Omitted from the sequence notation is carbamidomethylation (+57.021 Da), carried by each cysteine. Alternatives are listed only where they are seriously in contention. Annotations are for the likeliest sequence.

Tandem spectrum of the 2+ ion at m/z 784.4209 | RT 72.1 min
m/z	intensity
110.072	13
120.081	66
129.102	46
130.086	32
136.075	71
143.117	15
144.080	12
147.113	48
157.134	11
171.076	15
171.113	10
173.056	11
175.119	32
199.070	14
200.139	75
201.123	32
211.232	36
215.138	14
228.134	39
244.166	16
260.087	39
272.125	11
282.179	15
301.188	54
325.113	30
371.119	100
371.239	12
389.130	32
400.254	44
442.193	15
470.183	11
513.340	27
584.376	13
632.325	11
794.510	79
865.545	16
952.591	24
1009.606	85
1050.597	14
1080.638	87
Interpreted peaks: 147.113 is y1; 244.166 is y2; 301.188 is y3; 400.254 is y4; 513.340 is y5; 584.376 is y6; 794.510 is y8; 865.545 is y9; 952.591 is y10; 1009.606 is y11; 1080.638 is y12; 389.130 is b4; 129.102 is y1-H2O; 130.086 is y1-NH3; 199.070 is b2-H2O; 371.119 is b4-H2O; 470.183 is b5-H2O; 143.117 is VA-CO internal; 171.113 is VA internal; 173.056 is GD internal; 228.134 is VAG internal; 260.087 is SGD internal; 272.125 is GDV internal; 282.179 is API internal
Proposed sequence: ESGDVAGSAPIAIVGPK
Confidence: 0.99
Alternatives: none
Modified residues: none | Molecular formula: C68H114N18O24 | Intensity explained: 66% | Bonds covered: 12 of 16 | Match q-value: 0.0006

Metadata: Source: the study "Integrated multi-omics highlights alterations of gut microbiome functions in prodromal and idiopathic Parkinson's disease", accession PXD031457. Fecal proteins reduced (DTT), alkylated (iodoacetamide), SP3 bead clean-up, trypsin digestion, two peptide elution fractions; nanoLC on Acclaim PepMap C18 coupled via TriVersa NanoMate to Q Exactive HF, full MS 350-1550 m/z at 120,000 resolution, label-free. The sample: organism: human gut metagenome; material: feces. Digestion was done with trypsin. These spectra were measured on Q Exactive HF.